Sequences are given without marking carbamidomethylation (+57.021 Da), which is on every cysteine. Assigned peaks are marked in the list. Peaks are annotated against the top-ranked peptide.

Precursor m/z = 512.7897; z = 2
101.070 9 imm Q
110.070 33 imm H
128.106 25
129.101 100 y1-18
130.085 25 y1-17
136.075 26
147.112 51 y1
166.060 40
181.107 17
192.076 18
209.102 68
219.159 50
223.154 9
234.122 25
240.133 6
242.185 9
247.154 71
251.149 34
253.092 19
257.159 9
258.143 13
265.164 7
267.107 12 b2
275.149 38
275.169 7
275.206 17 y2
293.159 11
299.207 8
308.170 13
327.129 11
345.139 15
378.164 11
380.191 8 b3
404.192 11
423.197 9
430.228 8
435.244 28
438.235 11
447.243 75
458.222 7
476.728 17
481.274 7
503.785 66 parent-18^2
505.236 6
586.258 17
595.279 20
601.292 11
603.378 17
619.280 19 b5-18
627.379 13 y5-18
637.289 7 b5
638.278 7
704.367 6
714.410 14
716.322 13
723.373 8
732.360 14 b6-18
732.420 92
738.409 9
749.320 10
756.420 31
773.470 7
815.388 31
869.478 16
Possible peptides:
1) EHIEQLKK, probability 0.90
Mass error: -6.3 ppm
Explained intensity: 26%
Backbone bonds with an ion: 5 of 7
Protein: NH(3)-dependent NAD(+) synthetase (Fjoh_1792, A5FJ01)
Residues: 75-82
Taxon: Flavobacterium johnsoniae
Neutral mass: 1023.565 Da
Order not shown by the fragments: E1-H2, E4-Q5

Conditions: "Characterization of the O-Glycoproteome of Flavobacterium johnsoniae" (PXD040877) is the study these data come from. The sample was prepared from Flavobacterium johnsoniae UW101. Sample details: strain: UW101; material: soluble fraction; extract: SDS-PAGE gel bands, trypsin digest. The digesting enzyme was trypsin. Instrument used: Orbitrap Fusion Lumos.